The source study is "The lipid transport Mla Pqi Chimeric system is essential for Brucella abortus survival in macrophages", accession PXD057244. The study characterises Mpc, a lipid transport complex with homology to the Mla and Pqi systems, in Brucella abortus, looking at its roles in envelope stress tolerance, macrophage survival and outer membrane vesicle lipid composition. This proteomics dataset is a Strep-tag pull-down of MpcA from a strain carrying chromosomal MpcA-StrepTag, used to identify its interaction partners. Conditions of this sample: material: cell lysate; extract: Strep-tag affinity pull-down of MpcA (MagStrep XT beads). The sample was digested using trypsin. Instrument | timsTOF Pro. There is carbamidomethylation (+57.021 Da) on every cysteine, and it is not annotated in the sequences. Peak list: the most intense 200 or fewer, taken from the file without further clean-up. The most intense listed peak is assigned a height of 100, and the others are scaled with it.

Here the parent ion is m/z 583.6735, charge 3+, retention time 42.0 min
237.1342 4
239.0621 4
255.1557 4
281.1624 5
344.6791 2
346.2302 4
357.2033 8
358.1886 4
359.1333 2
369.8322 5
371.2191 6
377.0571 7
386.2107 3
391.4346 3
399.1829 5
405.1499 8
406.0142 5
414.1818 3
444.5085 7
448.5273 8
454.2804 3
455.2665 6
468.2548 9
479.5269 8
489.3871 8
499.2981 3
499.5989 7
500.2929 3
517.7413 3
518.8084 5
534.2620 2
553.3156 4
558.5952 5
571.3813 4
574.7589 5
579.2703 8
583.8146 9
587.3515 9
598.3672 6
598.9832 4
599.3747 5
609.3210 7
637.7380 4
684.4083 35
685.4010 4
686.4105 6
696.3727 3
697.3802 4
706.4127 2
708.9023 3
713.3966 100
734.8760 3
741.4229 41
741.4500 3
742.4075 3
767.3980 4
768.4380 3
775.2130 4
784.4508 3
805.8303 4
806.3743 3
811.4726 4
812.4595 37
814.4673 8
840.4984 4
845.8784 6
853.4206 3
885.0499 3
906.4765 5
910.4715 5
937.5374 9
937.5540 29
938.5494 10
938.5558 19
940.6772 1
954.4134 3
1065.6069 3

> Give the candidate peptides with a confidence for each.
1) RTGAIVDVPVGPELLGR: 0.99

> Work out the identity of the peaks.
{"357.2033": "b(7)++", "371.2191": "y(7)++", "386.2107": "b(4)+", "455.2665": "b(9)++", "499.2981": "b(5)+", "518.8084": "y(10)++", "587.3515": "y(5)+", "598.3672": "b(6)+", "684.4083": "y(6)+", "685.4010": "a(7)+", "696.3727": "b(7)-NH3+", "708.9023": "y(14)-H2O++", "713.3966": "b(7)+", "741.4229": "y(7)+", "812.4595": "b(8)+", "840.4984": "y(8)+", "937.5540": "y(9)+", "938.5494": "y(9)+ isotope", "938.5558": "y(9)+ isotope", "1065.6069": "b(11)+"}

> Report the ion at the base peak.
m/z 713.3966 is b(7)+: the first 7 residues (RTGAIVD), charge 1+.